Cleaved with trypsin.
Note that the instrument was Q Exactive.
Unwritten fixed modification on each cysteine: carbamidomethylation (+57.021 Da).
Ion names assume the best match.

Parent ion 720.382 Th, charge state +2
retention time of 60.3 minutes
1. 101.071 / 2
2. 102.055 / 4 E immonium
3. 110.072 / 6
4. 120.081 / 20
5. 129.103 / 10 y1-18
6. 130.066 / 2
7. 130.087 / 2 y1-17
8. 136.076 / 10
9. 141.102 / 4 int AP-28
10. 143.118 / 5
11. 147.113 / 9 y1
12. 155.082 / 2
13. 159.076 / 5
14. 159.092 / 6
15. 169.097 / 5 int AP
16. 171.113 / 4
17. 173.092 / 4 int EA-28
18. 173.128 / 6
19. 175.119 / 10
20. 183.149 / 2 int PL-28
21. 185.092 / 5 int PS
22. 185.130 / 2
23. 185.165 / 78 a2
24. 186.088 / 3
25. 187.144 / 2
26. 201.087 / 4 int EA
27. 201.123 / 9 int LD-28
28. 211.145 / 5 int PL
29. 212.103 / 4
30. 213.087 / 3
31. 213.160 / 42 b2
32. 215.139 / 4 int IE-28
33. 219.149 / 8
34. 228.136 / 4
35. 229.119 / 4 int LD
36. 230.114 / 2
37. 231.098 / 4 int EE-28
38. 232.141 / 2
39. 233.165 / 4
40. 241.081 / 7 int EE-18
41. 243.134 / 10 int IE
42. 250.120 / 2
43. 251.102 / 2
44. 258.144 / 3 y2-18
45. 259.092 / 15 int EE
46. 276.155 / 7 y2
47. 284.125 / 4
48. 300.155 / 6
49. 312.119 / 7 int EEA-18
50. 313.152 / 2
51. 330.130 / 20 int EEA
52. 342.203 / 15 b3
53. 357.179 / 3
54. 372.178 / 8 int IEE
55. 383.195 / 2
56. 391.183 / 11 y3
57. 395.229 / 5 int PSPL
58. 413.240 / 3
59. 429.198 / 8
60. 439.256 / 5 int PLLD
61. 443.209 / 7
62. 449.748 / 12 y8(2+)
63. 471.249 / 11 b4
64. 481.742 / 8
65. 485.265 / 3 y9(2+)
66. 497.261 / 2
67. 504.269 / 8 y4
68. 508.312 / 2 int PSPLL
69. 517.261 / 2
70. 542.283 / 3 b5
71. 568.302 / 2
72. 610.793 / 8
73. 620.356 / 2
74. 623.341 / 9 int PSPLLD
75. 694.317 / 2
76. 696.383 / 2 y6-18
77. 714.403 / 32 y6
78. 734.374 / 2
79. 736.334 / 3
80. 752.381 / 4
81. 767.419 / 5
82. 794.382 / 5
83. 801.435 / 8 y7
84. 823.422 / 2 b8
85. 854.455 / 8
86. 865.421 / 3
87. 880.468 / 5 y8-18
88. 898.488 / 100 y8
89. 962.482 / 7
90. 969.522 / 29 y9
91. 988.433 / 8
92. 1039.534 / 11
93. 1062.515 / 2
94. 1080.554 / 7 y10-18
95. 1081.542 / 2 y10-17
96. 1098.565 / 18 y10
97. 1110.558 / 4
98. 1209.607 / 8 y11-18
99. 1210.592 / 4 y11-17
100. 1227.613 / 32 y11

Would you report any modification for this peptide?
No modification to report.

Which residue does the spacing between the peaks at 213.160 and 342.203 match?
Observed 129.043, residue mass 129.043, matched to glutamate (E).

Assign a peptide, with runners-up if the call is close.
VIEEAPSPLLDEK
Confidence: 0.99

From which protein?
propionyl-CoA carboxylase (F7D13_03330, A0ABX6EE67, Methylocystis rosea), residues 238 to 250; number of other genes with the same peptide: 1.

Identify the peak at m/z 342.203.
mz=342.203; ion=b3; description=the first 3 residues (VIE), charge 1+

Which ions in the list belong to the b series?
b2, b3, b4, b5 and b8.

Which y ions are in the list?
y1, y2, y3, y4, y6, y7, y8, y9, y10 and y11.